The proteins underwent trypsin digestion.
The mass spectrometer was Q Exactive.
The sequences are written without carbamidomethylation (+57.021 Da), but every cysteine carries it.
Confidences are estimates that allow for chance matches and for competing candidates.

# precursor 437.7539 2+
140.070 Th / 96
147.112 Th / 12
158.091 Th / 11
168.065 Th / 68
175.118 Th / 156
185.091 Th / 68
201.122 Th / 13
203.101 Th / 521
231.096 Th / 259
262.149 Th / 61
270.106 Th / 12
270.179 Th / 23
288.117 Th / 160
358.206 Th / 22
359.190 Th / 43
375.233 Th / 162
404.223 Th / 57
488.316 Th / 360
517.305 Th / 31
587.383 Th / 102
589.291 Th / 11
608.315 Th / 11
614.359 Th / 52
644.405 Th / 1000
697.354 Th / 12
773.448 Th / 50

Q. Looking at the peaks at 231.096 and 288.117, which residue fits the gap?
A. Gap of 57.021 observed, consistent with residue mass 57.021 for glycine (G).

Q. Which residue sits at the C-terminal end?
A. The residue is arginine (R).

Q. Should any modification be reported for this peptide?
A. No.

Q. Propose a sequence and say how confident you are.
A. TEGVILSR [0.99]

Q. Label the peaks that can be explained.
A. 158.091 y1-NH3, 175.118 y1, 201.122 int LS, 203.101 a2, 231.096 b2, 262.149 y2, 270.106 b3-H2O, 270.179 int GVI, 288.117 b3, 358.206 y3-NH3, 375.233 y3, 488.316 y4, 587.383 y5, 644.405 y6, 773.448 y7

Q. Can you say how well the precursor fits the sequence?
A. Error +1.4 ppm vs. calculated m/z 437.7533.

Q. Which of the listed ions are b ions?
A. b2 and b3.

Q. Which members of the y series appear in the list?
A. y1, y2, y3, y4, y5, y6 and y7.

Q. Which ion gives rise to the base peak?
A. The peak at m/z 644.405 comes from y6, that is, the last 6 residues (GVILSR), charge 1+.